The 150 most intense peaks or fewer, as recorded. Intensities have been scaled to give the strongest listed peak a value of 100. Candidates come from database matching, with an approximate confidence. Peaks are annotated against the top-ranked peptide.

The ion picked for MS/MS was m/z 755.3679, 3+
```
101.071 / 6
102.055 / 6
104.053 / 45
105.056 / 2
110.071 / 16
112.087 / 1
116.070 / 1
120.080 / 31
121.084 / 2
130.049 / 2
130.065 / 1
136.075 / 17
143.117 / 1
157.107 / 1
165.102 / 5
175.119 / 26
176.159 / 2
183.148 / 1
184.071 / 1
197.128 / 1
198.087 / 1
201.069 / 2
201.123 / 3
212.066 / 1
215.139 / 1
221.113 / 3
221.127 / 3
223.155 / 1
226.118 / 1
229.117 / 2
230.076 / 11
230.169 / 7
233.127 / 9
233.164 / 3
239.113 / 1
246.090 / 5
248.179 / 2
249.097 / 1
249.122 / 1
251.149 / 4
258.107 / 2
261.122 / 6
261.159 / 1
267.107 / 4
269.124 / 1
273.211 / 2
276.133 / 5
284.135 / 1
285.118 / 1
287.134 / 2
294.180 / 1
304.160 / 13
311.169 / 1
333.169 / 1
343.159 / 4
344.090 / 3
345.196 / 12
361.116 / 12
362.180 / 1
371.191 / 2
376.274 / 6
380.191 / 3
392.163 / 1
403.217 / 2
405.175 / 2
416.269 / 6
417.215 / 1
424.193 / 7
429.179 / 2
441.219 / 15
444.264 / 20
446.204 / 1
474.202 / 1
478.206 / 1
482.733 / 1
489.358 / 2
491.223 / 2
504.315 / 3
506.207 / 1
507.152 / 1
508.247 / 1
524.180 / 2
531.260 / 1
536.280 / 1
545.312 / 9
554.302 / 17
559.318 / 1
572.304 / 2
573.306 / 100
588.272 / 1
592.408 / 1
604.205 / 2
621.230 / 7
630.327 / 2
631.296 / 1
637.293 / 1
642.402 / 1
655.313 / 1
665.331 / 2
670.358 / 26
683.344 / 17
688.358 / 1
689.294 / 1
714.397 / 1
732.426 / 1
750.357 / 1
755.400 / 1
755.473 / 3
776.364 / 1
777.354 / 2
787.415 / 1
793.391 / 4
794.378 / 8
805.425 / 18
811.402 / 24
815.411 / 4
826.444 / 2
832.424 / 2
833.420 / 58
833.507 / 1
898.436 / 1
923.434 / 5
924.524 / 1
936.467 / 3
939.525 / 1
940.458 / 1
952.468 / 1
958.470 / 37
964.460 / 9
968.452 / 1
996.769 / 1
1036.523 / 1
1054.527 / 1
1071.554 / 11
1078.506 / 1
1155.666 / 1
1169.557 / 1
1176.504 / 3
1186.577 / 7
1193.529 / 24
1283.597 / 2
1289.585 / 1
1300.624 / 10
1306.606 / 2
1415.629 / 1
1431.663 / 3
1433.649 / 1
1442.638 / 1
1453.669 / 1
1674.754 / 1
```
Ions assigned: 175.119 (y1), 304.160 (y2), 441.219 (y3), 221.113 (y3^2), 554.302 (y4), 683.344 (y5), 811.402 (y6), 958.470 (y7), 1071.554 (y8), 536.280 (y8^2), 1186.577 (y9), 1300.624 (y10), 1431.663 (y11), 345.196 (b1), 444.264 (b2), 573.306 (b3), 670.358 (b4), 833.420 (b5), 964.460 (b6), 1078.506 (b7), 1193.529 (b8), 1306.606 (b9), 1453.669 (b10), 157.107 (y1-H2O), 287.134 (y2-NH3), 424.193 (y3-NH3), 665.331 (y5-H2O), 333.169 (y5-H2O^2), 793.391 (y6-H2O), 794.378 (y6-NH3), 940.458 (y7-H2O), 1054.527 (y8-NH3), 1169.557 (y9-NH3), 1283.597 (y10-NH3), 1674.754 (y13-NH3), 815.411 (b5-H2O), 1176.504 (b8-NH3), 1289.585 (b9-NH3), 416.269 (a2), 545.312 (a3), 805.425 (a5), 936.467 (a6), 201.123 (internal VE-CO), 223.155 (internal LH-CO), 229.117 (internal VE), 230.076 (internal ND), 233.127 (internal PY-CO), 233.164 (internal LF-CO), 239.113 (internal HE-CO), 246.090 (internal MN), 249.097 (internal HE-H2O), 251.149 (internal LH), 258.107 (internal QE), 261.122 (internal PY), 261.159 (internal LF), 267.107 (internal HE), 276.133 (internal FQ), 343.159 (internal NDL), 361.116 (internal MND), 362.180 (internal ELH-H2O), 371.191 (internal QEL), 380.191 (internal ELH), 392.163 (internal PYM), 405.175 (internal FQE), 474.202 (internal MNDL), 506.207 (internal PYMN), 508.247 (internal QELH), 524.180 (internal YMND), 621.230 (internal PYMND), 101.071 (imm(Q)), 102.055 (imm(E)), 104.053 (imm(M)), 110.071 (imm(H)), 112.087 (imm(R-NH3)), 120.080 (imm(F)), 136.075 (imm(Y)), 230.169 (intact tag), 105.056 (imm(M) iso1), 121.084 (imm(F) iso1)
Potential peptides:
* [TMT6plex]-DVEPYMNDLFQELHER (99%)
Modified residues: a TMT 6/10/11-plex tag on the N-terminus
Monoisotopic mass: 2263.0782 Da
Precursor error: +1.6 ppm
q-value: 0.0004
Protein's organism: Nematostella vectensis
Measured neutral mass: 2263.082 Da
Residues the ladder does not order: none

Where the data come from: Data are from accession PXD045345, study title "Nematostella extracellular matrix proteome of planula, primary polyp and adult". Sampled organism(s): Nematostella vectensis. The sample: material: decellularized mesoglea (extracellular matrix). The proteins had been digested by trypsin. Which instrument? Q Exactive.